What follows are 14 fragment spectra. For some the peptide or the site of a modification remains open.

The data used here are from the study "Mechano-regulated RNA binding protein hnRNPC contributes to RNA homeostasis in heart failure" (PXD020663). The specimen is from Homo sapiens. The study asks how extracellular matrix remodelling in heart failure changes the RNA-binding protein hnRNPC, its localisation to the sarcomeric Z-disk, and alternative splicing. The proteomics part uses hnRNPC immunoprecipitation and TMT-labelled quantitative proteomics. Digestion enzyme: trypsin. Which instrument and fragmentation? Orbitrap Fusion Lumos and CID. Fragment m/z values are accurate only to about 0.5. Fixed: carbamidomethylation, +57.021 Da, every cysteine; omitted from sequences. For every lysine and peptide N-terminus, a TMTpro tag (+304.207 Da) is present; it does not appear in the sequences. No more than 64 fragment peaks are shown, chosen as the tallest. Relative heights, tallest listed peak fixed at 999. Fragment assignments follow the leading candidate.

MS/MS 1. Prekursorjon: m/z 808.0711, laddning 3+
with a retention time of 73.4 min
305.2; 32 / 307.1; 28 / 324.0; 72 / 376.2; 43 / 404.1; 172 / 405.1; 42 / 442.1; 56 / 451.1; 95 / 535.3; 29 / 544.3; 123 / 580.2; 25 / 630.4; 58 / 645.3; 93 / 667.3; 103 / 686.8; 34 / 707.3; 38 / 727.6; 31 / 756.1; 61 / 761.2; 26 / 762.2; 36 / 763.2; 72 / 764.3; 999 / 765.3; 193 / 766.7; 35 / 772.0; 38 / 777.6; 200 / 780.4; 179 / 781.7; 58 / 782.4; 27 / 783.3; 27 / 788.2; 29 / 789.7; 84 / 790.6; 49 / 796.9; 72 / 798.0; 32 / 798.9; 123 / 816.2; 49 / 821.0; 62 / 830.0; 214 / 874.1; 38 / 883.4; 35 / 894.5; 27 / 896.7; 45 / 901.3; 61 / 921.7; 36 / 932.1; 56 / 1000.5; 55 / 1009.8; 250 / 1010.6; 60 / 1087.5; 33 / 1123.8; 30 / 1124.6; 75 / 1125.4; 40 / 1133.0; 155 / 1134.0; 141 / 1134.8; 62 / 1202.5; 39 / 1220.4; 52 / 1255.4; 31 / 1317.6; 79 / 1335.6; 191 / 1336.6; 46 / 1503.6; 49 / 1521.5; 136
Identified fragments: 451.1 y1, 580.2 y2, 667.3 y3, 764.3 y4, 901.3 y5, 1087.5 y6, 544.3 y6^2, 1317.6 y8, 896.7 y11^2, 1009.8 y13^2, 404.1 b1, 1220.4 b7, 1335.6 b8, 1521.5 b9, 761.2 b9^2, 830.0 b10^2, 883.4 y5-H2O, 1503.6 b9-H2O, 376.2 a1, 405.1 b1+i, 765.3 y4+i, 1336.6 b8+i
Possible identities:
#1 VPEW[Oxidation]CLDDWHPSEK [leaning]

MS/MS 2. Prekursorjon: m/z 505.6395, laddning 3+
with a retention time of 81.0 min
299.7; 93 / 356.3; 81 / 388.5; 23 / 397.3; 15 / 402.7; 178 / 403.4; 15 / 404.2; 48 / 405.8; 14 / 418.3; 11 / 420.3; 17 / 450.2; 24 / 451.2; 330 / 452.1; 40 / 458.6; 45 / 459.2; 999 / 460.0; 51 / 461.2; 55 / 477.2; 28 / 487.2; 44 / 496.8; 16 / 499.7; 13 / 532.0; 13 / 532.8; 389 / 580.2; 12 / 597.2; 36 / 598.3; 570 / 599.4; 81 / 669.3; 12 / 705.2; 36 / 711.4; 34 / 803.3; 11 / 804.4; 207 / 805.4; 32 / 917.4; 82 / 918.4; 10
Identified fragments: 451.2 y1, 598.3 y2, 299.7 y2^2, 711.4 y3, 356.3 y3^2, 477.2 b2, 402.7 b5^2, 458.6 b6^2, 452.1 y1+i, 599.4 y2+i
Possible identities:
#1 DGARVLM[Oxidation]K via the M+1 peak [fairly confident]

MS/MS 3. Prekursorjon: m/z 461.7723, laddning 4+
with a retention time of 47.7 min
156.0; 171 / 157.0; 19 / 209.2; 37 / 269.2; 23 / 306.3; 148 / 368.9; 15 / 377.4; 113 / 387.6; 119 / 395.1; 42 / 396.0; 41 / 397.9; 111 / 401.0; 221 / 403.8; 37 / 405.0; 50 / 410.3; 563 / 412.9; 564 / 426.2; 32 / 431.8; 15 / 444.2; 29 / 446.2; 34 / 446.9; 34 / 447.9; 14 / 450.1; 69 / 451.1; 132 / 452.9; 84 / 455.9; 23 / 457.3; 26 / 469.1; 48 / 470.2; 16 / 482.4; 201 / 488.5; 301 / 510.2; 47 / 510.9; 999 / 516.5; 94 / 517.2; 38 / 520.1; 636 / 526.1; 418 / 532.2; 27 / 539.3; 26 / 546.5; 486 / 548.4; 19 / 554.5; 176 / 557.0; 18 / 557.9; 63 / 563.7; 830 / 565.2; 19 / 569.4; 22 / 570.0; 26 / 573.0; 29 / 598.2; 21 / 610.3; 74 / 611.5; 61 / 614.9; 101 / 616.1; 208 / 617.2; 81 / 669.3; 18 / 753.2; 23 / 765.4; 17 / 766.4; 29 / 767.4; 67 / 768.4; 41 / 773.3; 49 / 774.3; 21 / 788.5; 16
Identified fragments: 156.0 y1, 269.2 y2, 469.1 y4, 377.4 y6^2, 412.9 y7^2, 526.1 y9^2, 397.9 b2^2, 510.9 b4^2, 546.5 b5^2, 614.9 b6^2, 410.3 b6^3, 488.5 b8^3, 563.7 b10^3, 451.1 y4-H2O, 470.2 y4+i
Possible identities:
#1 GKPEAHFSLIH [confident]

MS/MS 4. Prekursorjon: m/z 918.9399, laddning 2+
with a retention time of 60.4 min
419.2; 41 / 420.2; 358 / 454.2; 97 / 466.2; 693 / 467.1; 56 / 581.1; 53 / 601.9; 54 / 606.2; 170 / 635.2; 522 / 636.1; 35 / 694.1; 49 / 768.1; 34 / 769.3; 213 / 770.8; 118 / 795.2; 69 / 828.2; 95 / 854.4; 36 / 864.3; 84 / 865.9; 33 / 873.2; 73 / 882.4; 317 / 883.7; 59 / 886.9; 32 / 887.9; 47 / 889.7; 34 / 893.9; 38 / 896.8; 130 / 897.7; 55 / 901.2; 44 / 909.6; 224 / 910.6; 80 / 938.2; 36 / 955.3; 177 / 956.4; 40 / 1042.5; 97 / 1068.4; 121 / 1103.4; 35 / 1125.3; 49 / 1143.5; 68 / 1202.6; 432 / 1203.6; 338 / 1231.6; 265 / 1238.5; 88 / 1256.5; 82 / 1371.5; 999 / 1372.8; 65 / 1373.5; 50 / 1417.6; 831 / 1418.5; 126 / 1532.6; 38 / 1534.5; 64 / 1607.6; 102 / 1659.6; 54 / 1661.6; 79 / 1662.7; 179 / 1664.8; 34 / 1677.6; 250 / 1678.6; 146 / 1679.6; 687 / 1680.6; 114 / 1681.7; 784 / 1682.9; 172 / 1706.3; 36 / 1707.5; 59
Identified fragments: 466.2 y3, 581.1 y4, 795.2 y6, 955.3 y7, 1068.4 y8, 1231.6 y9, 1417.6 y11, 420.2 b1, 606.2 b3, 769.3 b4, 882.4 b5, 1042.5 b6, 1143.5 b7, 1256.5 b8, 1371.5 b9, 1662.7 b11, 864.3 b5-H2O, 1125.3 b7-H2O, 1238.5 b8-H2O, 854.4 a5, 909.6 precursor-H2O^2, 467.1 y3+i, 956.4 y7+i, 1418.5 y11+i
Possible identities:
#1 N[Deamidated]GEYLCTLDYQR [confident]

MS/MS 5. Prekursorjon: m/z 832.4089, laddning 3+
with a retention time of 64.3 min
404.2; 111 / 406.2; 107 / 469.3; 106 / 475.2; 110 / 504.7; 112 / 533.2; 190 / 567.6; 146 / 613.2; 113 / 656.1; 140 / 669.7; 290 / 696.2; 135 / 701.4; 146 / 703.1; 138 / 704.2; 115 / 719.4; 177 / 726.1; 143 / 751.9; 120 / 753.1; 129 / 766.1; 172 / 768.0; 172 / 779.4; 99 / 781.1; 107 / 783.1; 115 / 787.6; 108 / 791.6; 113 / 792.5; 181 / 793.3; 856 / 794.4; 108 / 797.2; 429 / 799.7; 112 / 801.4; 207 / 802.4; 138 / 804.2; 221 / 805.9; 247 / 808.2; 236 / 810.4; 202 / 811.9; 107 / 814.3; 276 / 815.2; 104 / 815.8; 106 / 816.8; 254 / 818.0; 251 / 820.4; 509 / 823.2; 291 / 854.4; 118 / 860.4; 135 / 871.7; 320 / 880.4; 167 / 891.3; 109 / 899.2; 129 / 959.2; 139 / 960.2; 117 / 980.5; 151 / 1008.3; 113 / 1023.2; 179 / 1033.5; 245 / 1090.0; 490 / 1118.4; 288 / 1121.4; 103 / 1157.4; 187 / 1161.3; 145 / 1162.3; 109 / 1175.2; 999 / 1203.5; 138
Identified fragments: 696.2 y6, 854.4 y8, 475.2 b2, 880.4 b6, 1033.5 b18^2, 1090.0 b19^2, 1175.2 b21^2
Possible identities:
#1 GIGYGQGAGCLSTDTGEHLGLQ [confident]

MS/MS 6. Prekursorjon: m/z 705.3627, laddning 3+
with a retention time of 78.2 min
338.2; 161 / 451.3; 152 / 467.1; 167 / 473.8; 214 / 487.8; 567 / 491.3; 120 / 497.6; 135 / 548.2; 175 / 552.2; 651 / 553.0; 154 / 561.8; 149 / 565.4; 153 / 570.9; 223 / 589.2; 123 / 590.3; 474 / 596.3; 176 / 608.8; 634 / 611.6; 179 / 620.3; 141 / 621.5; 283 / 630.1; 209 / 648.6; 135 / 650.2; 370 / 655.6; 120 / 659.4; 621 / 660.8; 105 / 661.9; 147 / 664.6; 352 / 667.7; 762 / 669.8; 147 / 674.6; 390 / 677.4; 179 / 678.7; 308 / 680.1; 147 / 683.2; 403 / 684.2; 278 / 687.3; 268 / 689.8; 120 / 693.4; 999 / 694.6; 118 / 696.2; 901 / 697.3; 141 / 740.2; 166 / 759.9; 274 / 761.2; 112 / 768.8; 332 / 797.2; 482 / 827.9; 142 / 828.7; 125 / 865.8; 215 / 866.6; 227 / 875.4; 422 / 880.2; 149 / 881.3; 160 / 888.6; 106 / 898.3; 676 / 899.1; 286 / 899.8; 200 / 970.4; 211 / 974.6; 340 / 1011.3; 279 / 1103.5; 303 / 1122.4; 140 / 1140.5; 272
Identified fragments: 338.2 y2, 467.1 y3, 596.3 y4, 683.2 y5, 797.2 y6, 898.3 y7, 1011.3 y8, 1140.5 y9, 570.9 y9^2, 620.3 y10^2, 491.3 b1, 590.3 b2, 875.4 b5, 974.6 b6, 1103.5 b7, 552.2 b7^2, 608.8 b8^2, 659.4 b9^2, 759.9 b11^2, 970.4 b14^2, 881.3 y7-NH3, 650.2 b9-H2O^2
Possible identities:
#1 WVLN[Deamidated]GVELTNSEEYR [fairly confident]

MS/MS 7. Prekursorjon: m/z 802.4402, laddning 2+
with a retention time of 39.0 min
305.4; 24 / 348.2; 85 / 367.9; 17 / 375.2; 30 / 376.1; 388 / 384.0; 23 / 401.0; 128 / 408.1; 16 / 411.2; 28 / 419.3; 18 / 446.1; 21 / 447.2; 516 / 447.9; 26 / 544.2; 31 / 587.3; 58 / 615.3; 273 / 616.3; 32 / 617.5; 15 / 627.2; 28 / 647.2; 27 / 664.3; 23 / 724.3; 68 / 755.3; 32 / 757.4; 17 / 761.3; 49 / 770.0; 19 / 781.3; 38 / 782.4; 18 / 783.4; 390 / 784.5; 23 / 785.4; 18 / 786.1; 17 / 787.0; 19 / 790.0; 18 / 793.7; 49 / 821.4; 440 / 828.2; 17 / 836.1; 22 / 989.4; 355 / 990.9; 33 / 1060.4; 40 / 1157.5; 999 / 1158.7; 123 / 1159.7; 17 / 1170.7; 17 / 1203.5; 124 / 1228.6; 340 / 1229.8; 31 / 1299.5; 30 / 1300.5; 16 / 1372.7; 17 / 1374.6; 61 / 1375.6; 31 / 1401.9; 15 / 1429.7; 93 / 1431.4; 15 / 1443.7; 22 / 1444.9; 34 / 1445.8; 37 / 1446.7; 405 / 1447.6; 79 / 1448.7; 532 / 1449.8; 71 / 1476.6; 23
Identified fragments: 401.0 y3, 627.2 y5, 724.3 y6, 821.4 y7, 411.2 y7^2, 989.4 y9, 1060.4 y10, 1157.5 y11, 1228.6 y12, 376.1 b1, 447.2 b2, 544.2 b3, 615.3 b4, 783.4 b6, 1203.5 b10, 1429.7 b12, 348.2 a1, 587.3 a4, 755.3 a6, 616.3 b4+i, 784.5 b6+i, 1158.7 y11+i, 1229.8 y12+i
Possible identities:
#1 AAPAPAPPPEPER [confident]

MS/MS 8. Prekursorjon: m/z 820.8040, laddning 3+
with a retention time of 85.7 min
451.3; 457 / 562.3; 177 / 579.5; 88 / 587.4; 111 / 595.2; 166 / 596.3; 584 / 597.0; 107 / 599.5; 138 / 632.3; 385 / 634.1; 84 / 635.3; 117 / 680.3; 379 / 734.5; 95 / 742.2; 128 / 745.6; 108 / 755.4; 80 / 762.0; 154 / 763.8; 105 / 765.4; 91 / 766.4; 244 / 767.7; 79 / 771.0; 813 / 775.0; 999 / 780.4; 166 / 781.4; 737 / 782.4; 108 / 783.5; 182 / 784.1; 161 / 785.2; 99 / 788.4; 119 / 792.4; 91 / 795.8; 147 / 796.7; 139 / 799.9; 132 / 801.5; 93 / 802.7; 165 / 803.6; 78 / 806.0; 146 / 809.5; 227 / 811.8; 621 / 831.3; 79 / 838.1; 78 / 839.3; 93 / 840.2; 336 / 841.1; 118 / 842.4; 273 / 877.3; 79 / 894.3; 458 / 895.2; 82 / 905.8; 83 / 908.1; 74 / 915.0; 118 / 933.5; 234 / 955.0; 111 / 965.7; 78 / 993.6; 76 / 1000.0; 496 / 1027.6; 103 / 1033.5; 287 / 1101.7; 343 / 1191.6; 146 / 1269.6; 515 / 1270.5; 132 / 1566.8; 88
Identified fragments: 451.3 y1, 781.4 y3, 894.3 y4, 993.6 y5, 1191.6 y7, 596.3 y7^2, 680.3 y9^2, 766.4 y11^2, 915.0 y14^2, 632.3 b3, 842.4 b5, 1101.7 b8, 1269.6 b10, 635.3 b10^2, 734.5 b12^2, 1566.8 b13, 784.1 b13^2, 840.2 b14^2, 562.3 y2-NH3, 877.3 y4-NH3, 775.0 b13-H2O^2, 831.3 b14-H2O^2, 782.4 y3+i, 895.2 y4+i, 1270.5 b10+i
Possible identities:
#1 LDVPISGDPAPTVIW[Oxidation]QK [leaning]

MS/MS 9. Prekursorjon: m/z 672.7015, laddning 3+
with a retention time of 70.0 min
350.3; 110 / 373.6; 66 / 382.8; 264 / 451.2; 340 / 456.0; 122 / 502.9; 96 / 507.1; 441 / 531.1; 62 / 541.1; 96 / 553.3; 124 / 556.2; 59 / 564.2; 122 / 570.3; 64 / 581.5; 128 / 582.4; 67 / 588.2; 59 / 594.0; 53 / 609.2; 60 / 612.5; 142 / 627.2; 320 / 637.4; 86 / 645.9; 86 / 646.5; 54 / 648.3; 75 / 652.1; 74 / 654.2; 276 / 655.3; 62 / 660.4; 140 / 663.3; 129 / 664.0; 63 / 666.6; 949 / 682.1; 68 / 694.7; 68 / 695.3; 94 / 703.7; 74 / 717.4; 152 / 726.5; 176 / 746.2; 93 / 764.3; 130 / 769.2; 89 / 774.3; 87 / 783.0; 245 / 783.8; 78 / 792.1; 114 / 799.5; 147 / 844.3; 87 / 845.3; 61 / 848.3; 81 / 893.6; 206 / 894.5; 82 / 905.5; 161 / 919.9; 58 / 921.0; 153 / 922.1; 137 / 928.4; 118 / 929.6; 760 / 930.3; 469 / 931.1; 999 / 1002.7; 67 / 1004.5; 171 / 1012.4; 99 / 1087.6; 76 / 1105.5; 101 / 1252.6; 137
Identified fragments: 451.2 y1, 764.3 y3, 382.8 y3^2, 1012.4 y5, 507.1 y5^2, 556.2 y6^2, 660.4 b3, 717.4 b4, 848.3 b5, 905.5 b6, 1004.5 b7, 502.9 b7^2, 1105.5 b8, 553.3 b8^2, 1252.6 b9, 627.2 b9^2, 1087.6 b8-H2O, 774.3 b11-H2O^2, 666.6 precursor-H2O^3
Possible identities:
#1 ILEGMGVTFH[Oxidation]CK [fairly confident]

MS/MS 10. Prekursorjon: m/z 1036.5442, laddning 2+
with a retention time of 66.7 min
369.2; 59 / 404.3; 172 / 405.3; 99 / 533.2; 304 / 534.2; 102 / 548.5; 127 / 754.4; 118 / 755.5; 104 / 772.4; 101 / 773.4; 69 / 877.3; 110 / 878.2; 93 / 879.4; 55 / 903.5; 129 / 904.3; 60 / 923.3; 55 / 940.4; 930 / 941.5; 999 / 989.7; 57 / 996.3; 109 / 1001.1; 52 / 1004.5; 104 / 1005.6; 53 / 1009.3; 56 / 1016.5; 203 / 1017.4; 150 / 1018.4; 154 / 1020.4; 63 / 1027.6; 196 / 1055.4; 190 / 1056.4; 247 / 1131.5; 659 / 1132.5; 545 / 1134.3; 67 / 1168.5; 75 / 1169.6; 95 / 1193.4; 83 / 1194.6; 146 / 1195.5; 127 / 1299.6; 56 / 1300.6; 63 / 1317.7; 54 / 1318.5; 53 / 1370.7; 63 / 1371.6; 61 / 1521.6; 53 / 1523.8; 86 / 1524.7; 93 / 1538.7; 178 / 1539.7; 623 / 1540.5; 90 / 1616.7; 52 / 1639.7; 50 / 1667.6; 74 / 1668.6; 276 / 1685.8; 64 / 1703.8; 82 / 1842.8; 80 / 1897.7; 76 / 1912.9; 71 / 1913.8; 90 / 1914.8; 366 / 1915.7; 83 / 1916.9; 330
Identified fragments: 369.2 y3, 940.4 y9, 1055.4 y10, 1168.5 y11, 1370.7 y13, 1538.7 y15, 1667.6 y16, 404.3 b1, 533.2 b2, 772.4 b5, 903.5 b6, 1016.5 b7, 1131.5 b8, 1317.7 b10, 923.3 y9-NH3, 1521.6 y15-NH3, 1300.6 b10-NH3, 1685.8 b14-NH3, 754.4 y7 or b5-H2O, 534.2 b2+i, 1017.4 b7+i, 1132.5 b8+i, 1318.5 b10+i, 1371.6 y13+i
Possible identities:
#1 VEPAAMLN[Deamidated]GEGLQSPPR via the M+1 peak [fairly confident]

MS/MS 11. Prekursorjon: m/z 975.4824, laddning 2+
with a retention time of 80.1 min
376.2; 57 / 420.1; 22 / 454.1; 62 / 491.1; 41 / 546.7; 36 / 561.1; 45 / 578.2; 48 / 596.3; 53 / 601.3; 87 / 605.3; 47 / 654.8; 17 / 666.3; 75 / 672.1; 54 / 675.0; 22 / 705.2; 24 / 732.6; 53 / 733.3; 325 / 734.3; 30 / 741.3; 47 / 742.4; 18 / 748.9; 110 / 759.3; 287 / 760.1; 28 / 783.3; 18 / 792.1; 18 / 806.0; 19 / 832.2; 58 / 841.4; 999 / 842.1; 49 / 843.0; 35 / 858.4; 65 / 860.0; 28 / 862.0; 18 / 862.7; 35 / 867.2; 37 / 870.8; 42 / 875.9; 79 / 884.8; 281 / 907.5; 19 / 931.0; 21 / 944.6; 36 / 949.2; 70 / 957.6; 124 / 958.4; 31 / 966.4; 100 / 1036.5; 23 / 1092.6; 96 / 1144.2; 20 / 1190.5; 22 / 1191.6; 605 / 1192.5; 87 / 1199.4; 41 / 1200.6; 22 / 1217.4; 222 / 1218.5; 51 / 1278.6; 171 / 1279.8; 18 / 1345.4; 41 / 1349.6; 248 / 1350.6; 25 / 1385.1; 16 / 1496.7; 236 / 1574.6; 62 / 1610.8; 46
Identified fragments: 454.1 y4, 601.3 y5, 672.1 y6, 759.3 y7, 858.4 y8, 1217.4 y11, 1345.4 y12, 1574.6 y14, 376.2 b1, 605.3 b3, 733.3 b4, 1092.6 b7, 1191.6 b8, 1278.6 b9, 1349.6 b10, 1496.7 b11, 1610.8 b12, 741.3 y7-H2O, 1199.4 y11-H2O, 966.4 precursor-H2O^2, 734.3 b4+i, 742.4 y7-H2O+i, 760.1 y7+i, 1192.5 b8+i, 1200.6 y11-H2O+i, 1218.5 y11+i, 1350.6 b10+i
Possible identities:
#1 ATQQPFDVSAFNASY [confident]

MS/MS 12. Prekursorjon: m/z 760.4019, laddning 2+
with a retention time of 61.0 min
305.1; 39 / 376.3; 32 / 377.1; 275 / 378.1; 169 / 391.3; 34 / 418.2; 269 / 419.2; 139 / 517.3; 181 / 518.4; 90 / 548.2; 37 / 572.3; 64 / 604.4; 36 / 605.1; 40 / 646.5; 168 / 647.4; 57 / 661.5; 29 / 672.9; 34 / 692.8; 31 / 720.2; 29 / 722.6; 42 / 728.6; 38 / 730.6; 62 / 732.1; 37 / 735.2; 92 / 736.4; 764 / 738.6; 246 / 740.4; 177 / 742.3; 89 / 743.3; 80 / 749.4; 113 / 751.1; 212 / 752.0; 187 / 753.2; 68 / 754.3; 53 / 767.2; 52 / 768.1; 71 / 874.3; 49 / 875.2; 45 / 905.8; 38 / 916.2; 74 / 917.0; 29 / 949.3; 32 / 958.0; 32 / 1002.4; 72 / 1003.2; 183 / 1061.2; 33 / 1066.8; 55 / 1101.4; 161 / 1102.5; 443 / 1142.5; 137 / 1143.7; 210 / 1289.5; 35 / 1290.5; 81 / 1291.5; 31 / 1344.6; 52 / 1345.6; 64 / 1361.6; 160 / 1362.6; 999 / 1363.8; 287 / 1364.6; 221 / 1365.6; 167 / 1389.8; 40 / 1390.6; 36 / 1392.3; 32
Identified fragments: 377.1 y3, 1002.4 y8, 1101.4 y9, 418.2 b1, 517.3 b2, 604.4 b3, 1142.5 b7, 1344.6 b9, 735.2 y6-NH3, 749.4 b4-H2O
Possible identities:
#1 LVSYPYDMAR via the M+1 peak [confident]

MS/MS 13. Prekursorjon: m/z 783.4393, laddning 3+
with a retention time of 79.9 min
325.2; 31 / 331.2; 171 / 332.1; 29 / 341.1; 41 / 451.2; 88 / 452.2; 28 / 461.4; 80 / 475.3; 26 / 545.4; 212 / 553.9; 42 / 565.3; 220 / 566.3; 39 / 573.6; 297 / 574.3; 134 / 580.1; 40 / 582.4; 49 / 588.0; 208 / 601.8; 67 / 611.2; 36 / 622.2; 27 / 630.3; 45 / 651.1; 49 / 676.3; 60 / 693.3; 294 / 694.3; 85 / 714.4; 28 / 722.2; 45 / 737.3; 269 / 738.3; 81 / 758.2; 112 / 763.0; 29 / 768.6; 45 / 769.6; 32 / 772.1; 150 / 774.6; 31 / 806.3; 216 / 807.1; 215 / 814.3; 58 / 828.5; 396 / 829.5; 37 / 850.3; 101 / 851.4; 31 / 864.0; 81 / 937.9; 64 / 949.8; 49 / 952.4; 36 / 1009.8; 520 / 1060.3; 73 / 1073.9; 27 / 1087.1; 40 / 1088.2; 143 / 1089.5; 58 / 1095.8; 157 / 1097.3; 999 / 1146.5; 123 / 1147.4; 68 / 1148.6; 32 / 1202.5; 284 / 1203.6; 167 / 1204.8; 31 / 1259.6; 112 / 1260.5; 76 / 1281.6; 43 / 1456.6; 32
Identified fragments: 451.2 y1, 565.3 y2, 693.3 y3, 806.3 y4, 1146.5 y7, 573.6 y7^2, 714.4 y10^2, 814.3 y12^2, 580.1 b2, 651.1 b3, 722.2 b4, 850.3 b5, 1202.5 b9, 601.8 b9^2, 772.1 b12^2, 828.5 b13^2, 676.3 y3-NH3, 545.4 b8^2 or y6^2, 1259.6 y8 or b10, 452.2 y1+i, 566.3 y2+i, 694.3 y3+i, 851.4 b5+i, 1147.4 y7+i, 1203.6 b9+i
Possible identities:
#1 QFAAQAN[Ammonia-loss]AIGPWIQNK [doubtful]

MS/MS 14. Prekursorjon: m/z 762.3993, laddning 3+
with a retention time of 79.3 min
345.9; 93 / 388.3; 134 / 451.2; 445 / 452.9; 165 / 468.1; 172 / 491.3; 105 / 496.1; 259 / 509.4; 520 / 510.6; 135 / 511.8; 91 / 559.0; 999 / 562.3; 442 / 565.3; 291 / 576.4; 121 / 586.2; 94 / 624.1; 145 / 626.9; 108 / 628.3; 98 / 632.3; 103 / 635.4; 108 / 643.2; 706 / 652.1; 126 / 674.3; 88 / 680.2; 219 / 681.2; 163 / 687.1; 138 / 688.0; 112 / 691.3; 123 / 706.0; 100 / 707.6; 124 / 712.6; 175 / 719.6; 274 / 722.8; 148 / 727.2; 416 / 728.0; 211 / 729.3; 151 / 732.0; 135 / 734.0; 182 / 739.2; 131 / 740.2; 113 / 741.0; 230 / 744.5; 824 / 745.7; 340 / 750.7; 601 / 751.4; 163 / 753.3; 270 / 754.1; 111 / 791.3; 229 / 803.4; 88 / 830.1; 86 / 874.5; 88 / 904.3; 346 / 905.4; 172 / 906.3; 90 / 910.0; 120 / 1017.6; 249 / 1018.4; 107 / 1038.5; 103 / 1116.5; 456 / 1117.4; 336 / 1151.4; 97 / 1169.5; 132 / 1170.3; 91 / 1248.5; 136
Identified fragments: 451.2 y1, 565.3 y2, 680.2 y3, 1038.5 y6, 1169.5 y7, 691.3 y9^2, 791.3 b4, 904.3 b5, 1017.6 b6, 509.4 b6^2, 1116.5 b7, 559.0 b7^2, 1151.4 y7-H2O, 803.4 b11^2 or y11-H2O^2, 1018.4 b6+i, 1117.4 b7+i, 1170.3 y7+i
Possible identities:
#1 LEDEILVMDDQN[Deamidated]NK [fairly confident]
#2 LEDEILVMDDQNN[Deamidated]K [doubtful]
The site of the modification is ambiguous.